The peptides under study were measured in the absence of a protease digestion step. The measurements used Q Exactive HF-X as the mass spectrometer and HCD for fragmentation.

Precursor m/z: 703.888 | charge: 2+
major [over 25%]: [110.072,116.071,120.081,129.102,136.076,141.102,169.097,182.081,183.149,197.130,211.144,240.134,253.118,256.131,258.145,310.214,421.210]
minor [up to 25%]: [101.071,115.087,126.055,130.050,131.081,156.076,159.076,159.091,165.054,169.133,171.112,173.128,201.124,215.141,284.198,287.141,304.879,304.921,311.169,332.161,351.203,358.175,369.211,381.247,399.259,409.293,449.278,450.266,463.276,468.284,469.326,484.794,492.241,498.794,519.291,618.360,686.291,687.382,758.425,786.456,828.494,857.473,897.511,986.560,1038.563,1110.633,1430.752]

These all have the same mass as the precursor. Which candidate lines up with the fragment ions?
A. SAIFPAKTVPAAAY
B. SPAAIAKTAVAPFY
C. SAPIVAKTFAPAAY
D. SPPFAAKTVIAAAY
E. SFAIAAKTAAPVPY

Which one? C, SAPIVAKTFAPAAY. Matching b and y ions: 4 for A, 2 for B, 10 for C, 2 for D and 1 for E.

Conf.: very strong
Assignments:
120.08 → F immonium
131.08 → a2
136.08 → Y immonium
159.08 → b2
182.08 → y1
240.13 → internal APA
253.12 → y2
256.13 → b3
284.20 → internal IVA
310.21 → internal PIV
311.17 → internal APAA
351.20 → b4-H2O
369.21 → b4
381.25 → internal APIV
421.21 → y4
450.27 → b5-H2O
468.28 → b5
492.24 → y5
897.51 → b9-H2O
986.56 → b10
1038.56 → y10